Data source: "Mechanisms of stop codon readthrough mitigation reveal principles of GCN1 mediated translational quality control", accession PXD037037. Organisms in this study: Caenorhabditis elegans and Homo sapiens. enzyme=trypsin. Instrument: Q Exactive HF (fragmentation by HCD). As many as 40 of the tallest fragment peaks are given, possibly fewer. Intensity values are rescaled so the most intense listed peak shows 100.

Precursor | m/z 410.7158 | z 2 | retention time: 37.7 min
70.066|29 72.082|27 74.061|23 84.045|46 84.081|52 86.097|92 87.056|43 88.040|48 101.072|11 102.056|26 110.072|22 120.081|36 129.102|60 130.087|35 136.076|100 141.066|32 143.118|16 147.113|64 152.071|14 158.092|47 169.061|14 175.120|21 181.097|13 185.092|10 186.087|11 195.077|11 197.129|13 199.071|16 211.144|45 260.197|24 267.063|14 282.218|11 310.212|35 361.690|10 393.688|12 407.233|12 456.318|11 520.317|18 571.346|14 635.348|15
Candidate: NADLM[+15.9949]IK, 0.99
Chemical formula: C34H61N9O12S | Precursor mass error: +1.2 ppm | Share of listed intensity explained: 49% | Observed mass: 819.417 Da | Residues the ladder does not order: N1-A2
Identified fragments:
| m/z | ion |
|---|---|
| 147.11 | y1 |
| 260.20 | y2 |
| 407.23 | y3 |
| 520.32 | y4 |
| 635.35 | y5 |
| 186.09 | b2 |
| 129.10 | y1-H2O |
| 130.09 | y1-NH3 |
| 456.32 | y4-CH4SO |
| 571.35 | y5-CH4SO |
| 169.06 | b2-NH3 |
| 87.06 | a1 |
| 158.09 | a2 |
| 84.08 | imm(K-NH3) |
| 86.10 | imm(L/I) |
| 88.04 | imm(D) |